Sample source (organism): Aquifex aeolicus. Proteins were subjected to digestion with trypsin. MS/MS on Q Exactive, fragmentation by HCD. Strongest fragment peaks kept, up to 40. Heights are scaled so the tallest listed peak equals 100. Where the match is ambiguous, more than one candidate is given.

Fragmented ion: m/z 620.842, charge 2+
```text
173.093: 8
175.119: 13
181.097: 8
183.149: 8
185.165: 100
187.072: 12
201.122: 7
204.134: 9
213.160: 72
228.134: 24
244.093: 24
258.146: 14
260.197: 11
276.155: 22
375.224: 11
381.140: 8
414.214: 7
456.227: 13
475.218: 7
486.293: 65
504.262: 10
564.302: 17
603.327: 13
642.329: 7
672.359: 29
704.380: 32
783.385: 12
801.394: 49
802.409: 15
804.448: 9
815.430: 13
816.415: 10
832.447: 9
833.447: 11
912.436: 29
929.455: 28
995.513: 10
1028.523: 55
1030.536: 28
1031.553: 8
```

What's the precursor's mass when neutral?
1239.669 Da, where the mass equals 2 times (m/z − 1.00728).

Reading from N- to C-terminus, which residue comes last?
K, that is, lysine.

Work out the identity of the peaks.
185.165 a2, 187.072 int. EG, 213.160 b2, 228.134 int. VQ, 258.146 y2-H2O, 276.155 y2, 456.227 y8-H2O++, 486.293 y4, 672.359 y6, 783.385 y7-H2O, 801.394 y7, 912.436 y8-NH3, 929.455 y8, 1028.523 y9

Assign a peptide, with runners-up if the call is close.
VIVQEGEPIEK
Certainty: high

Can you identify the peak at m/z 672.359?
The ion observed at m/z 672.359 is y6. It represents the last 6 residues (GEPIEK), charge 1+.